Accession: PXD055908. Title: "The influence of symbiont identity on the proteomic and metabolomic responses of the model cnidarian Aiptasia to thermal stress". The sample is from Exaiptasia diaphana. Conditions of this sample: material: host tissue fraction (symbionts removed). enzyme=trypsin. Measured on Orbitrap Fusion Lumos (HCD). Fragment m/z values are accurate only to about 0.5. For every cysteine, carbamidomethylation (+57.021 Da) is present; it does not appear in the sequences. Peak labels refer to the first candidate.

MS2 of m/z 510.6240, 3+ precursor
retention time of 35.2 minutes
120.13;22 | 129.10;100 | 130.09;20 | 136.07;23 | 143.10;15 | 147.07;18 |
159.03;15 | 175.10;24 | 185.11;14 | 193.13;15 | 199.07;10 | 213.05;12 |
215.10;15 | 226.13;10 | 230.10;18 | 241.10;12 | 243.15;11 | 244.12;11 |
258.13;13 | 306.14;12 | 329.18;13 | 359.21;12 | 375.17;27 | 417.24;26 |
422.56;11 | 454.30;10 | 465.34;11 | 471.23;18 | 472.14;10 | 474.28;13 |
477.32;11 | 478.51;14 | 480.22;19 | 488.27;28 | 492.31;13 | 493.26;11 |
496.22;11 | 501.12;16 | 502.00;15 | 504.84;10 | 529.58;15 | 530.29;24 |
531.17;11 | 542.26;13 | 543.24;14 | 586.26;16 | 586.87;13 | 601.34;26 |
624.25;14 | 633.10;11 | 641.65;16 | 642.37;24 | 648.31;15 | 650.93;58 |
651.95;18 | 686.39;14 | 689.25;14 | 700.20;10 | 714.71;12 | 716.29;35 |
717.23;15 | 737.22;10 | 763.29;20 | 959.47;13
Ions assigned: 175.10 y1, 417.24 y3, 530.29 y4, 601.34 y5, 716.29 y6, 959.47 y8, 480.22 y8++, 586.26 y10++, 650.93 y11++, 230.10 b2, 359.21 b3, 686.39 b6, 465.34 b8++, 213.05 b2-NH3, 504.84 precursor-H2O+++, 531.17 y4 13C, 717.23 y6 13C
Suggested sequence: TKELVDKDAIIER
ID confidence: firm
PTMs: none
Formula: C66H116N18O23
Monoisotopic mass: 1528.8461 Da
Intensity explained: 31%
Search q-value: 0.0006
Organism: Exaiptasia diaphana
Observed mass: 1528.850 Da
Residues whose order the peaks leave open: T1-K2, L4-V5, I11-E12